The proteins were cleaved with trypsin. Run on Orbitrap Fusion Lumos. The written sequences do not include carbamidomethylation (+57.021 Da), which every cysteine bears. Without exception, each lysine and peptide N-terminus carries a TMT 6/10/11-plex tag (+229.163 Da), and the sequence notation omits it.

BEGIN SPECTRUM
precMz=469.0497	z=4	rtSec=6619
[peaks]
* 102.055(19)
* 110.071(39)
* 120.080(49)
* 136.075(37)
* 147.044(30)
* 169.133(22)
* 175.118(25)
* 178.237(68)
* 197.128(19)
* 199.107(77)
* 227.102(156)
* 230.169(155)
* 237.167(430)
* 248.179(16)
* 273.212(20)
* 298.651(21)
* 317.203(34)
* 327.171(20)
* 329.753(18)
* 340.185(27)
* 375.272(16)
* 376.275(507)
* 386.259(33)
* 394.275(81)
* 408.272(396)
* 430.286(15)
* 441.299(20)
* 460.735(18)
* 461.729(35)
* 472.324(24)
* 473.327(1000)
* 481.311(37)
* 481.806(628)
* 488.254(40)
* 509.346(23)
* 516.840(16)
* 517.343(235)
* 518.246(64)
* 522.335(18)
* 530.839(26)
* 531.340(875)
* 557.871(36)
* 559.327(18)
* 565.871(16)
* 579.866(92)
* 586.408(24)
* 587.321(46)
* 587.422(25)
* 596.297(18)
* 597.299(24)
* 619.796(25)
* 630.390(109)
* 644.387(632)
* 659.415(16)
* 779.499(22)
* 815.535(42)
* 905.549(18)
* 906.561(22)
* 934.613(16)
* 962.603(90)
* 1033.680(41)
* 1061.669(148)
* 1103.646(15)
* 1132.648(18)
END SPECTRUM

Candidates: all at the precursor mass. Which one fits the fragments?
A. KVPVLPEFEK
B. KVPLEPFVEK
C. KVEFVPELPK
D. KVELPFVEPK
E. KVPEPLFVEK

Pick C, KVEFVPELPK. Ion types: b and y; matched: 2 for A, 2 for B, 13 for C, 6 for D and 2 for E.

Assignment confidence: very strong
Matched peaks: 102.06 [imm E] | 120.08 [imm F] | 169.13 [int VP-CO] | 197.13 [int VP] | 199.11 [int PE-CO] | 227.10 [int PE] | 230.17 [tag ion] | 237.17 [y2++] | 340.19 [int PEL] | 376.28 [y1] | 408.27 [b3++] | 473.33 [y2] | 481.81 [b4++] | 522.34 [b5-H2O++] | 531.34 [b5++] | 579.87 [b6++] | 586.41 [y3] | 587.42 [b1] | 644.39 [b7++] | 815.54 [b3] | 934.61 [a4] | 962.60 [b4] | 1033.68 [a5] | 1061.67 [b5]